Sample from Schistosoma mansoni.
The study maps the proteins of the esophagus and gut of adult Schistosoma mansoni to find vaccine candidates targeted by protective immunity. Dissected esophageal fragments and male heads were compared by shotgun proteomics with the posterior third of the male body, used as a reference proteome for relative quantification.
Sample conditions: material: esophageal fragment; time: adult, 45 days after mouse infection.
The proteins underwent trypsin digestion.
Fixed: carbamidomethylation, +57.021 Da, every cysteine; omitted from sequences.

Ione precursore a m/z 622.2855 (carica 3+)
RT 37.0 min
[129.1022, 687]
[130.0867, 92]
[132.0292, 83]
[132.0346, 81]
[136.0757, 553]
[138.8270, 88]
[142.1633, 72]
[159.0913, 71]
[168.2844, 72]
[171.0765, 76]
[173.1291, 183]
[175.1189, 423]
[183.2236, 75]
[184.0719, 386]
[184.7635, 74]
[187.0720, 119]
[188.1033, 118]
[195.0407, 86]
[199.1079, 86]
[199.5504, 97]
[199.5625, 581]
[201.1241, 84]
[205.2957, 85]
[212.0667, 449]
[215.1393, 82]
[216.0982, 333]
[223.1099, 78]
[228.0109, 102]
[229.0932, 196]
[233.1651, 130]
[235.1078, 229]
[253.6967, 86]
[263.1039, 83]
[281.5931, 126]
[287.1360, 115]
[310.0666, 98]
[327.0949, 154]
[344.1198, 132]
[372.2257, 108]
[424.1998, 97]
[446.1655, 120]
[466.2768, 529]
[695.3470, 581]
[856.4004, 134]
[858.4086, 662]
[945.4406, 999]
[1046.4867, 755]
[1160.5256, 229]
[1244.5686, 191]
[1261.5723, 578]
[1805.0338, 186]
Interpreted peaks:
m/z 175.1189: y(1) +R
m/z 466.2768: y(3) +KY
m/z 695.3470: y(5) +ND
m/z 858.4086: y(6) +Y
m/z 945.4406: y(7) +S
m/z 1046.4867: y(8) +T
m/z 1160.5256: y(9) +N
m/z 1261.5723: y(10) +T
m/z 229.0932: b(2) +NN
m/z 344.1198: b(3) +D
m/z 212.0667: b(2)-NH3
m/z 327.0949: b(3)-NH3
m/z 188.1033: internal TN-CO
m/z 215.1393: internal IT
m/z 216.0982: internal TN
m/z 235.1078: internal DF-CO
m/z 263.1039: internal DF
m/z 136.0757: imm(Y)
Top hit: NNDFITNTSYNDKYR
Est. probability: 99%
PTMs: none; Calculated mass: 1863.8388 Da; Matched intensity: 60%; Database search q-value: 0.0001; Protein: Trichohyalin (A0A5K4FGZ9); Neutral mass: 1863.835 Da; Residues the ladder does not order: F4-I5, N11-D12, K13-Y14